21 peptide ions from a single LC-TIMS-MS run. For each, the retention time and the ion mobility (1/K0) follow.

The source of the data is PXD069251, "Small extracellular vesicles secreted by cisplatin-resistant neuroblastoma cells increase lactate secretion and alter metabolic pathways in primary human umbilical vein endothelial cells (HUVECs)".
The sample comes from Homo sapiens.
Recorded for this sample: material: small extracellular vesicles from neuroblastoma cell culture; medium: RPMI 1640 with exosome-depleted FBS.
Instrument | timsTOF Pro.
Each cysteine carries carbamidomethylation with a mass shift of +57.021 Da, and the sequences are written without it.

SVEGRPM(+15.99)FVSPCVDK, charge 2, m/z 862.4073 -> 1/K0 1.086, RT 20.7 min
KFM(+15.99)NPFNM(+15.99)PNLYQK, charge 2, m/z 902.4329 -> 1/K0 1.092, RT 29.3 min
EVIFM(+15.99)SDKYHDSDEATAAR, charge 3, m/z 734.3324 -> 1/K0 0.926, RT 18.3 min
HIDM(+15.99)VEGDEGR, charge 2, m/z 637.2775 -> 1/K0 0.941, RT 9.8 min
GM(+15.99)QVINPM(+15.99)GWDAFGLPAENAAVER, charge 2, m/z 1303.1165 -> 1/K0 1.305, RT 46.5 min
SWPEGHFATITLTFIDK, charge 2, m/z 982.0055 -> 1/K0 1.173, RT 47.6 min
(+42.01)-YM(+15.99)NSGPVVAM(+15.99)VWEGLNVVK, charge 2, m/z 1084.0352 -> 1/K0 1.235, RT 54.8 min
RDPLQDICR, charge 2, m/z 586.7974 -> 1/K0 0.870, RT 18.9 min
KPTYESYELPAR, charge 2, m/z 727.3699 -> 1/K0 0.987, RT 20.0 min
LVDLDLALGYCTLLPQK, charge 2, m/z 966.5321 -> 1/K0 1.226, RT 53.5 min
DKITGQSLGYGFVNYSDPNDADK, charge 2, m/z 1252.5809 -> 1/K0 1.244, RT 34.3 min
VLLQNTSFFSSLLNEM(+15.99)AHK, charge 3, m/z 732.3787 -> 1/K0 1.005, RT 47.6 min
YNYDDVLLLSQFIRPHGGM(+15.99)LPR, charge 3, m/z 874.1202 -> 1/K0 1.125, RT 48.4 min
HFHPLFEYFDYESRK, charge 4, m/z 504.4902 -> 1/K0 0.803, RT 33.1 min
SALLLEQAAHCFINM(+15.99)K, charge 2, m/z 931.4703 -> 1/K0 1.219, RT 41.1 min
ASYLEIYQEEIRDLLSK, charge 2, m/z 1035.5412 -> 1/K0 1.249, RT 56.0 min
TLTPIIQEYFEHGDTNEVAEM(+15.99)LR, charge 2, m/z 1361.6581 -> 1/K0 1.364, RT 45.6 min
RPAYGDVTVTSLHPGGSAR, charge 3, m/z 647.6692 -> 1/K0 0.913, RT 19.8 min
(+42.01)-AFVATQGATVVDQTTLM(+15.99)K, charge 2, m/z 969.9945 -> 1/K0 1.250, RT 44.1 min
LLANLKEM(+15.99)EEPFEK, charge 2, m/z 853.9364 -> 1/K0 1.104, RT 27.2 min
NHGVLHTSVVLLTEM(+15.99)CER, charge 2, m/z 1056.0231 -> 1/K0 1.207, RT 26.7 min